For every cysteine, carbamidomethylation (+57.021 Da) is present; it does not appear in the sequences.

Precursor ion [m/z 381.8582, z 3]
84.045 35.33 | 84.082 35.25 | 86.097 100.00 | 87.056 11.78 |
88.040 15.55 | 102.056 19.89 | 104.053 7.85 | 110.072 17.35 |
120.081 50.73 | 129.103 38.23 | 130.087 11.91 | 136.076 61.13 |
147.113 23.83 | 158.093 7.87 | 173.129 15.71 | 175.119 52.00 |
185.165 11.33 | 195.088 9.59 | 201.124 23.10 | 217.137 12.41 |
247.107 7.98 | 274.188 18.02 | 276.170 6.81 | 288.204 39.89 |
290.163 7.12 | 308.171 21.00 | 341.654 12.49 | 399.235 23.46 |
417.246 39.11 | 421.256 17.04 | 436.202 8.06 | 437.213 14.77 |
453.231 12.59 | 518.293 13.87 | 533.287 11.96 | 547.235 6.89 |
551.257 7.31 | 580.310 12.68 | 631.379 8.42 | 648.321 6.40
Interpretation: HGLEDGNFVR, very likely, 95%
Modified residues: none
Chemical formula: C49H74N16O16
Monoisotopic mass: 1142.5469 Da
Mass error: +5.2 ppm
Bond coverage: 6 of 9
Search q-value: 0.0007
Fragment assignments: 84.045 -> imm(E-H2O), 86.097 -> imm(L/I), 87.056 -> imm(N), 88.040 -> imm(D), 102.056 -> imm(E), 110.072 -> imm(H), 120.081 -> imm(F), 158.093 -> y1-NH3+, 175.119 -> y1+, 195.088 -> b2+, 274.188 -> y2+, 290.163 -> b3-H2O+, 308.171 -> b3+, 421.256 -> y3+, 437.213 -> b4+

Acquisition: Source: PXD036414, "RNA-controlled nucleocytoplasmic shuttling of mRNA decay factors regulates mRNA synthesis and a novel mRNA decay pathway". Organism: Saccharomyces cerevisiae. Sample details: treatment: anti-FLAG pull-down (bait Xrn1-FLAG); extract: SDS-PAGE in-gel tryptic digest. Enzyme: trypsin. The instrument was Q Exactive, and the fragmentation method was HCD.